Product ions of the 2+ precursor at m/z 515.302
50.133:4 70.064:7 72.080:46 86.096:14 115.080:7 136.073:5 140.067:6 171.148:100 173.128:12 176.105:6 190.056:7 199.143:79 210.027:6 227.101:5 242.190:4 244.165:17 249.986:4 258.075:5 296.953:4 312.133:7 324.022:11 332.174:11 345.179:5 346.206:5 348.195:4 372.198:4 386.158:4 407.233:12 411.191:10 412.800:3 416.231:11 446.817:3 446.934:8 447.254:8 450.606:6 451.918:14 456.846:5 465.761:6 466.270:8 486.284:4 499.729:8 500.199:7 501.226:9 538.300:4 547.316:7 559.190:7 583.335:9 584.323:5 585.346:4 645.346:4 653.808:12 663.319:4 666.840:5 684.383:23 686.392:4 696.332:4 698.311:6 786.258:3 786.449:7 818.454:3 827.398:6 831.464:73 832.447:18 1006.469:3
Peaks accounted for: 244.17 y2 +PK; 486.28 y4 +EL; 583.34 y5 +P; 684.38 y6 +T; 831.46 y7 +F; 416.23 y7²⁺; 465.76 y8²⁺ +V; 199.14 b2 +VV; 346.21 b3 +F; 447.25 b4 +T; 786.45 b7 +PEL; 407.23 y7-H2O²⁺; 171.15 a2; 227.10 int. PE; 70.06 imm P; 72.08 imm V; 86.10 imm L/I
Possible identities:
  VVFTPELPK | 0.99
Calculated mass: 1028.5906 Da
Explained intensity: 59%
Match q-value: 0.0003
From protein: Acetate--CoA ligase (acs, I3R9Q5)
Residues: 612-620
Order not shown by the fragments: E6-L7, P8-K9

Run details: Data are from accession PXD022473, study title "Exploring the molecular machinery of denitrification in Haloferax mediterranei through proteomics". Species of origin: Haloferax mediterranei ATCC 33500. Conditions of this sample: strain: R-4 (ATCC 33500); material: membrane fraction (detergent micelles); genotype: wild type; treatment: anaerobic with 50 mM nitrate (denitrifying); time: 6 days anaerobic incubation; medium: 20% salt water with 0.5% yeast extract; extract: Triton X-100 solubilised membrane proteins; method: reversed-phase peptide LC, positive ESI QTOF, Auto MS/MS. Digestion was done with trypsin. Which fragmentation method? CID.